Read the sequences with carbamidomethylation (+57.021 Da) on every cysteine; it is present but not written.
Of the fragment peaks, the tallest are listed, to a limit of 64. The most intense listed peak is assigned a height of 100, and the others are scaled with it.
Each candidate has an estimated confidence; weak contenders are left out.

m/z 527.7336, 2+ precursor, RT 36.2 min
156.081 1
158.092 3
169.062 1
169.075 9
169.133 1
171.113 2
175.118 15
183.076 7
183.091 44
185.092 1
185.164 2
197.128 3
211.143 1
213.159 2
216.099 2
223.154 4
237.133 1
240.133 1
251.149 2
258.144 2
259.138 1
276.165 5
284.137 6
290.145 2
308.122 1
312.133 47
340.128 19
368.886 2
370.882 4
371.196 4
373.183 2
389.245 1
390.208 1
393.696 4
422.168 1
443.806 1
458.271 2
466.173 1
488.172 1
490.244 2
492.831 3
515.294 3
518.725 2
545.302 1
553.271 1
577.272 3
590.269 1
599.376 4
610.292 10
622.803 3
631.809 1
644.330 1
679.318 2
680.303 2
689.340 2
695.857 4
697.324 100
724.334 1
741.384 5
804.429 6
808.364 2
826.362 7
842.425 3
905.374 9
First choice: [Acetyl]-WESGYNTR
Match confidence: 99%
Alternative assignments: none in contention
Elemental formula: C46H63N13O16
Bonds covered: 7 of 7
Taxon: Homo sapiens
Precursor neutral mass: 1053.453 Da
Residues the ladder does not order: none
Marked peaks: 175.118 (y1) | 276.165 (y2) | 390.208 (y3) | 553.271 (y4) | 610.292 (y5) | 697.324 (y6) | 826.362 (y7) | 158.092 (y1-17) | 259.138 (y2-17) | 373.183 (y3-17) | 679.318 (y6-18) | 680.303 (y6-17) | 340.128 (b2-18) | 518.725 (prec-18^2) | 308.122 (internal-SGY) | 422.168 (internal-SGYN)

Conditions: Sample from Homo sapiens. The sample: material: monocyte culture supernatant (secretome); method: SDS-PAGE in-gel digest, nanoLC-MS/MS Q Exactive HCD, label-free. The proteins were cleaved with trypsin. Which fragmentation method? HCD.